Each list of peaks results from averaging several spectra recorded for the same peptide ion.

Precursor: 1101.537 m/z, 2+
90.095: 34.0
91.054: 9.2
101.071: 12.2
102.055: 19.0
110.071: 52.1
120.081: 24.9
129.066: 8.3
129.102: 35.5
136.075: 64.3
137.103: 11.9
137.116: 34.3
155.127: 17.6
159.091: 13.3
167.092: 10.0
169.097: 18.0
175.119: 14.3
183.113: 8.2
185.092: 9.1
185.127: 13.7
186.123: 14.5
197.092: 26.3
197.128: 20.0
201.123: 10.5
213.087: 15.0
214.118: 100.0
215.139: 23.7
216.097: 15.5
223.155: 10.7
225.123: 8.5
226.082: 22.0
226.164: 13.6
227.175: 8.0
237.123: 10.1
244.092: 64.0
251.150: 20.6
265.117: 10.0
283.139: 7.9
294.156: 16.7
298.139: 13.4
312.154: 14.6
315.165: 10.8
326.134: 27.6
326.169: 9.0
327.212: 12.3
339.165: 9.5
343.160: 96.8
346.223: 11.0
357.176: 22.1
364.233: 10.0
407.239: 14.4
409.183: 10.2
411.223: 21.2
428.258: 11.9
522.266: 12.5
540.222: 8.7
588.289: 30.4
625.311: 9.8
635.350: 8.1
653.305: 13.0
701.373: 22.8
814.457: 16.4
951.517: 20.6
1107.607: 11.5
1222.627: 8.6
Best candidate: VNEIETYMDGVHLIC(+57.02)TTAK(+8.01) (confidence 99%)
Theoretical neutral mass: 2201.0588 Da | Explained intensity: 67% | Residues whose order the peaks leave open: V1-N2, I4-M8, G10-V11
Explained peaks: 214.118 b2, 343.160 b3, 136.075 immonium Y, 244.092 int NE, 110.071 immonium H, 137.116 y1-H2O, 588.289 y5, 326.134 b3-NH3, 197.092 b2-NH3, 701.373 y6, 357.176 int NEI, 226.082 int NE-H2O, 251.150 int HL, 951.517 y8, 102.055 immonium E, 155.127 y1, 294.156 int GVH, 814.457 y7, 216.097 int NE-CO, 186.123 a2, 407.239 int GVHL, 226.164 y2, 327.212 y3, 428.258 y4, 1107.607 y10, 315.165 a3, 223.155 int HL-CO, 409.183 int DGVH, 237.123 int TY-CO, 364.233 int HLI, 265.117 int TY, 339.165 int NEI-H2O, 1222.627 y11, 227.175 int LI

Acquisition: Sampled organism(s): Escherichia coli. The fragments were produced by HCD.